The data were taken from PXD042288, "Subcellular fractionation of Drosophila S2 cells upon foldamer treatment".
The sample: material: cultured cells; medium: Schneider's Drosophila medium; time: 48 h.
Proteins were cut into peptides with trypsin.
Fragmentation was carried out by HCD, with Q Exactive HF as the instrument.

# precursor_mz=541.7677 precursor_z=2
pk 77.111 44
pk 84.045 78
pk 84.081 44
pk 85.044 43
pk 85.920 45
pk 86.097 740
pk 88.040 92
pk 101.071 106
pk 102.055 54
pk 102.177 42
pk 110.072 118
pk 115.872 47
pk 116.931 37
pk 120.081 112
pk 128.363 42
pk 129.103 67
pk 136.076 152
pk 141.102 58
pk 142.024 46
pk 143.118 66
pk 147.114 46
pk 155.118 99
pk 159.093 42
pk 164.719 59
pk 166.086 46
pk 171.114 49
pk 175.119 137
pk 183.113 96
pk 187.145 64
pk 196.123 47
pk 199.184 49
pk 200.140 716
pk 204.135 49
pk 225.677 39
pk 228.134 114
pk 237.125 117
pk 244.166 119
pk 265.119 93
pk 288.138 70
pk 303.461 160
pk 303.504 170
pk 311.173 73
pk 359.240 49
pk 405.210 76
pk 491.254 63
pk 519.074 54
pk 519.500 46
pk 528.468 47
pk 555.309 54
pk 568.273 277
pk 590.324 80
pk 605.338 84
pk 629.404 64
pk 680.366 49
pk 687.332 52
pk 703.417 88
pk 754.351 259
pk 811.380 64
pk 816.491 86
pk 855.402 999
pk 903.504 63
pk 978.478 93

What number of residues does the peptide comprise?
The peptide is 8 residues long.

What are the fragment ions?
175.12 [y1 +R], 405.21 [y3 +TE], 568.27 [y4 +Y], 754.35 [y5 +W], 855.40 [y6 +T], 228.13 [b2 +NI], 311.17 [b3-H2O], 200.14 [a2], 237.13 [internal YT-CO], 265.12 [internal YT], 84.05 [imm(E-H2O)], 86.10 [imm(L/I)], 102.06 [imm(E)], 136.08 [imm(Y)], 159.09 [imm(W)]

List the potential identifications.
NITWYTER 0.99

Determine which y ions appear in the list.
y1, y3, y4, y5 and y6.

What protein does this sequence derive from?
Dymeclin (CG8230, Q7KNA0), residues 447 to 454.

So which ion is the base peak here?
The ion y6 accounts for m/z 855.402: the last 6 residues (TWYTER), charge 1+.

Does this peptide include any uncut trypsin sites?
Missed cleavages: none.